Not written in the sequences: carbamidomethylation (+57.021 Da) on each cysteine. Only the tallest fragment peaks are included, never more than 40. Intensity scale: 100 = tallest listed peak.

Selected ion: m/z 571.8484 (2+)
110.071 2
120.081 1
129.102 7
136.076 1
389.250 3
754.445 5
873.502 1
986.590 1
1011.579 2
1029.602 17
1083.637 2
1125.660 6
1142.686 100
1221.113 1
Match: unassigned

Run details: Sample conditions: organism: Homo sapiens infected with Mycobacterium bovis BCG; strain: THP-1; material: macrophage-like cells (PMA-differentiated); treatment: infection with BCG-GFP; extract: HLA class I-bound peptides (W6/32 immunoprecipitation); fraction: pooled even HPLC fractions. The peptides under study were measured in the absence of a protease digestion step. MS/MS acquired on Orbitrap Fusion Lumos.